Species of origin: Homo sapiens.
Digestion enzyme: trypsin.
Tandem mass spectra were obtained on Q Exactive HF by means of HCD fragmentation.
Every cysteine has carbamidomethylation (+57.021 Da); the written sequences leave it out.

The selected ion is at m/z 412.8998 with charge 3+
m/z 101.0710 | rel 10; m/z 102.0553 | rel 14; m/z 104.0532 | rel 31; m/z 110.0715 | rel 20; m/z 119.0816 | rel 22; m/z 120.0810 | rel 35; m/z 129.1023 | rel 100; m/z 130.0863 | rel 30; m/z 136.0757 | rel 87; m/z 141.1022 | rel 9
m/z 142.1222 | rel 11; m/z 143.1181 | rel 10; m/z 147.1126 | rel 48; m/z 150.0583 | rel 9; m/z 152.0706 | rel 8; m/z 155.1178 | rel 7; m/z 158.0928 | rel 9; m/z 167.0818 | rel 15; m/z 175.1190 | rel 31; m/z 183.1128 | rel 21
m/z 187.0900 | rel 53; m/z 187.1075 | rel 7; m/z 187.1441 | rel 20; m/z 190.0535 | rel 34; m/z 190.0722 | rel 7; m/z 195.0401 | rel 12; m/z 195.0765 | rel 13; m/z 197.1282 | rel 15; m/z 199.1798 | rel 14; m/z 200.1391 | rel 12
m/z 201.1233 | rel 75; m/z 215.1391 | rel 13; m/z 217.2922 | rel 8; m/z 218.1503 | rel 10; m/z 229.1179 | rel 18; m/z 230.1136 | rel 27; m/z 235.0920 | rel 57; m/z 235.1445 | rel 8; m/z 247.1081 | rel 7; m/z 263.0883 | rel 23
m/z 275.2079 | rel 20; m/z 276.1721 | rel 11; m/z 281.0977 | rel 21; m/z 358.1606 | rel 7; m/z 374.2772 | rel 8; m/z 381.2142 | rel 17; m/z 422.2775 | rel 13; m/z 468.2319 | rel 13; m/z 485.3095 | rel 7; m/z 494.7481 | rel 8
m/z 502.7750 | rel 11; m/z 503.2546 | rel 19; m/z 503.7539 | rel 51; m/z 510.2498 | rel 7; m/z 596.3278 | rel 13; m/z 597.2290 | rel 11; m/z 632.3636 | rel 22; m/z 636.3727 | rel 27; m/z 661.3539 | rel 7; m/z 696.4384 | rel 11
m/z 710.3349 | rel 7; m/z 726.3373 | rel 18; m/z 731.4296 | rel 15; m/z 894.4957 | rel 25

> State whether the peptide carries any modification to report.
Negative.

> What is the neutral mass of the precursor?
It is 1235.678 Da, since (m/z − 1.00728) × 3 gives that value.

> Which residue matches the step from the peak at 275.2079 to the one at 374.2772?
Measured gap 99.0693 versus residue mass 99.0684: a match to valine (V).

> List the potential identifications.
ITQYVEEVKK (0.99)

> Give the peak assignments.
y1-H2O 129.1023 | imm. Y 136.0757 | y1 147.1126 | y1-NH3 130.0863 | y7 894.4957 | y5 632.3636 | y2 275.2079 | a2 187.1441 | y6 731.4296 | b2-H2O 197.1282 | imm. E 102.0553 | b2 215.1391 | y8-H2O++ 502.7750 | imm. Q 101.0710 | y3 374.2772 | y4-H2O 485.3095 | internal-VEE 358.1606

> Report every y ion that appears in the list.
y1, y2, y3, y5, y6 and y7.